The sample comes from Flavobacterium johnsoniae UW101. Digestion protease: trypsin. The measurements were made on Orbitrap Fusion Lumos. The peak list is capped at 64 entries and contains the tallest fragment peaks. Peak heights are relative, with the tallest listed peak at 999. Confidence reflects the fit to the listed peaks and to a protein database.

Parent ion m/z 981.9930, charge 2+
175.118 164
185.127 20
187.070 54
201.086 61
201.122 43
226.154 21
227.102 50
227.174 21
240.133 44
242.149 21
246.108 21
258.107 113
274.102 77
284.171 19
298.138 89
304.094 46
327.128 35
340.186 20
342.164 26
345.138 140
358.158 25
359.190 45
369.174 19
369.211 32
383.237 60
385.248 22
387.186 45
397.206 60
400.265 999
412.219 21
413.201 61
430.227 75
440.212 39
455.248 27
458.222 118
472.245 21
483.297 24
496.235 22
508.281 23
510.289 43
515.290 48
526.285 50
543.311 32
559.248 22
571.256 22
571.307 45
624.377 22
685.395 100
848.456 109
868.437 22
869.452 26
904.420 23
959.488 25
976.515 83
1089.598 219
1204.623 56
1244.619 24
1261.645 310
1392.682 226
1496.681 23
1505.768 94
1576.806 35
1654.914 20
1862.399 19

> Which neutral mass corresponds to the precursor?
1961.971 Da, where the mass equals 2 times (m/z − 1.00728).

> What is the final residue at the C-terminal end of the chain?
Arginine, i.e. R.

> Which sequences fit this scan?
LSGEALMGDLQYGIDPKR - 99%

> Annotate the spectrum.
mz,ion
175.118,y1
185.127,int(AL)
187.070,int(GE)
201.086,int(EA)
201.122,b2
226.154,int(PK)
240.133,b3-H2O
242.149,int(LQ)
258.107,int(GEA)
274.102,int(SGE)
304.094,int(MGD)
345.138,int(SGEA)
359.190,a4
369.174,b4-H2O
383.237,y3-NH3
387.186,b4
400.265,y3
430.227,a5
440.212,b5-H2O
458.222,b5
515.290,y4
543.311,a6
571.307,b6
685.395,y6
848.456,y7
959.488,y8-NH3
976.515,y8
1089.598,y9
1204.623,y10
1244.619,y11-NH3
1261.645,y11
1392.682,y12
1505.768,y13
1576.806,y14

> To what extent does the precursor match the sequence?
Compared with the calculated m/z (982.0013), the error amounts to -8.5 ppm.

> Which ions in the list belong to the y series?
y1, y3, y4, y6, y7, y8, y9, y10, y11, y12, y13 and y14.

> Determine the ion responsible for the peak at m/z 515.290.
You are looking at y4 at m/z 515.290, which corresponds to the last 4 residues (DPKR), charge 1+.